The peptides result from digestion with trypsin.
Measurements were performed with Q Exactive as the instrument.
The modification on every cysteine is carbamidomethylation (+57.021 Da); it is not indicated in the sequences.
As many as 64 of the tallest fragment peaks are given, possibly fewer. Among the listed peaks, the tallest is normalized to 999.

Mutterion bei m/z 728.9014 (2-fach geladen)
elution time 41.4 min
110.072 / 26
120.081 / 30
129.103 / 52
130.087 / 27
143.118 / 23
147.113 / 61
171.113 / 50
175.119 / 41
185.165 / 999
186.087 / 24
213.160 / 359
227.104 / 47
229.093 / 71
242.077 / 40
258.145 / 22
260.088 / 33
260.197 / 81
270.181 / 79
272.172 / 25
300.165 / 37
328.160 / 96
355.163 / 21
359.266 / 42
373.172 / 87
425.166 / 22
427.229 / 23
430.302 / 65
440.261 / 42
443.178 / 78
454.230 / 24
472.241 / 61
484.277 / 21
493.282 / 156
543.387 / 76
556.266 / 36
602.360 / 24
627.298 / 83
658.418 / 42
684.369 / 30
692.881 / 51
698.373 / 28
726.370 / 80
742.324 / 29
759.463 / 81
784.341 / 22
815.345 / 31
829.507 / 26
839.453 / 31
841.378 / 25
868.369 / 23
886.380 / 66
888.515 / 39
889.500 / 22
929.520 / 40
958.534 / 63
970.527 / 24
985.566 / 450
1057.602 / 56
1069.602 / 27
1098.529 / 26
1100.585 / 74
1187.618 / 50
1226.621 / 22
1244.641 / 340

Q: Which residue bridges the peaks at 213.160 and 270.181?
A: The interval measures 57.021 and matches glycine (G), residue mass 57.021.

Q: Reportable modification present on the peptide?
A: No.

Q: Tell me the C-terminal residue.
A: Residue: lysine (K).

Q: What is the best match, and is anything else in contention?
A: VIGSDPETDLAVLK
Match confidence: secure, 99%

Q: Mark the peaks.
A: 129.103 y(1)-H2O | 130.087 y(1)-NH3 | 143.118 internal IG-CO | 147.113 y(1) | 171.113 internal IG | 185.165 a(2) | 213.160 b(2) | 227.104 internal PE | 242.077 internal GSD-H2O | 258.145 internal IGS | 260.088 internal GSD | 260.197 y(2) | 270.181 b(3) | 359.266 y(3) | 373.172 internal IGSD | 430.302 y(4) | 443.178 internal DPET | 454.230 b(5)-H2O | 472.241 b(5) | 484.277 y(9)-H2O^2+ | 493.282 y(9)^2+ | 543.387 y(5) | 556.266 internal PETDL | 627.298 internal PETDLA | 658.418 y(6) | 759.463 y(7) | 985.566 y(9) | 1098.529 b(11) | 1100.585 y(10) | 1187.618 y(11) | 1226.621 y(12)-H2O | 1244.641 y(12)